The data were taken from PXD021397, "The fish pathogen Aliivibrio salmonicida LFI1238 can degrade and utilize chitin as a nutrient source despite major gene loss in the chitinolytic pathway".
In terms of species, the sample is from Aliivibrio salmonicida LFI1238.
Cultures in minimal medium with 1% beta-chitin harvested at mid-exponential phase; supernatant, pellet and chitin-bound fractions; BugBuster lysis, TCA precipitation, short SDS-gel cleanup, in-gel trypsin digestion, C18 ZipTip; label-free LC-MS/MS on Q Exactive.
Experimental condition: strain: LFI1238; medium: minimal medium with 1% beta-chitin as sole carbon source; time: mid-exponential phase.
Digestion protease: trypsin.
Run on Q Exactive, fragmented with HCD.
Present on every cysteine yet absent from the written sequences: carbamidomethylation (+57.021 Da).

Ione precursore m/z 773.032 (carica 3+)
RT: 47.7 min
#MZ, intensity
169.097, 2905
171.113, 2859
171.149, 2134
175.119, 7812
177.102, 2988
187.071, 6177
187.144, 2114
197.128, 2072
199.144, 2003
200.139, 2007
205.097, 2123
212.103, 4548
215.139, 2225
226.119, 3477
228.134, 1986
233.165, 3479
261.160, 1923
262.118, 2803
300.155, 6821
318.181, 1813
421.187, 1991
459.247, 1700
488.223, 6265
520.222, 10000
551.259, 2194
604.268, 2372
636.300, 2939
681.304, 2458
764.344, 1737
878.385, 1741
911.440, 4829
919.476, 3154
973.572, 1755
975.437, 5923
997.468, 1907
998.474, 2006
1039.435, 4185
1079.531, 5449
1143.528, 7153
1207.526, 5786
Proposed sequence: GELFGPNGPQLPAPNM(+15.99)LM(+15.99)MDR
Probability: 0.85
Runners-up: none in contention
PTMs: oxidation on M16 and oxidation on M18; Elemental formula: C99H157N27O31S3; Calculated monoisotopic mass: 2316.0701 Da; Share of listed intensity explained: 54%; Bond coverage: 8 of 20; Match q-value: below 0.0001; From protein: 3-hydroxydecanoyl-[acyl-carrier-protein] dehydratase (fabA, B6ELS3); Position in protein: 19-39; Neutral mass: 2316.074 Da
Identified fragments: [(520.222, "y8^2+"), (175.119, "y1"), (1143.528, "y10-CH4SO"), (300.155, "b3"), (488.223, "y8-CH4SO^2+"), (187.071, "b2"), (975.437, "y8-CH4SO"), (1207.526, "y10"), (1039.435, "y8"), (681.304, "y5"), (604.268, "y10^2+"), (998.474, "b10 M+1"), (421.187, "y3"), (997.468, "b10"), (318.181, "internal LFG"), (878.385, "y7-CH4SO"), (764.344, "y6-CH4SO")]